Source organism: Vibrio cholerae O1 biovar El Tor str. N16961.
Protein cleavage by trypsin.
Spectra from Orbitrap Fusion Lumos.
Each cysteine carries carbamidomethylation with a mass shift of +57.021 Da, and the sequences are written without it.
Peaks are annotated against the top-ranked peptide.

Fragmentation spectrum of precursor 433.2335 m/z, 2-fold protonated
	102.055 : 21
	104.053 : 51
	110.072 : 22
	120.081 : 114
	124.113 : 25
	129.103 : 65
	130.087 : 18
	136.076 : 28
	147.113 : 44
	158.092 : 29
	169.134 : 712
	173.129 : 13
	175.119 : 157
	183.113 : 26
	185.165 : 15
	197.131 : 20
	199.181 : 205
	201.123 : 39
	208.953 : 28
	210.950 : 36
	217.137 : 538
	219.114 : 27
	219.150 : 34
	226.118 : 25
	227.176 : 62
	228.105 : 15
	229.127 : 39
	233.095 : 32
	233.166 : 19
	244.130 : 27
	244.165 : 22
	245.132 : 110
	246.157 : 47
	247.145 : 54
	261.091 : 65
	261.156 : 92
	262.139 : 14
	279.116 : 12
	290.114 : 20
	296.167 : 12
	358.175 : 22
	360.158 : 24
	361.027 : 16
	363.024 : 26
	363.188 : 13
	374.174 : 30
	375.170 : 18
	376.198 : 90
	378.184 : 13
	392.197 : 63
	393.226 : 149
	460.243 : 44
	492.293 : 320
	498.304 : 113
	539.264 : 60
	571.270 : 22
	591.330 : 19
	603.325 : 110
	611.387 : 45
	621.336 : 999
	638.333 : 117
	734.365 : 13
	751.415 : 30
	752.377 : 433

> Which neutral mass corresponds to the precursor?
With 1.00728 as the proton mass, (m/z − 1.00728) × 2 = 864.452 Da.

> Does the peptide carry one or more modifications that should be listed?
No, nothing to report.

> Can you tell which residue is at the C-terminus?
Arginine (R)

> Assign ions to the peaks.
175.119 (y1), 246.157 (y2), 393.226 (y3), 492.293 (y4), 621.336 (y5), 752.377 (y6), 245.132 (b2), 374.174 (b3), 158.092 (y1-NH3), 229.127 (y2-NH3), 376.198 (y3-NH3), 603.325 (y5-H2O), 734.365 (y6-H2O), 217.137 (a2), 219.114 (FA internal), 219.150 (VF-CO internal), 233.095 (ME-CO internal), 247.145 (VF internal), 261.091 (ME internal), 360.158 (MEV internal), 102.055 (immonium E), 104.053 (immonium M), 120.081 (immonium F)

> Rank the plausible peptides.
LMEVFAR (99%)
Likely co-fragmented peptide: RLIDIVEPTDK (3+), giving 147.113 (y1), 262.139 (y2), 363.188 (y3), 460.243 (y4), 498.304 (b4), 611.387 (b5)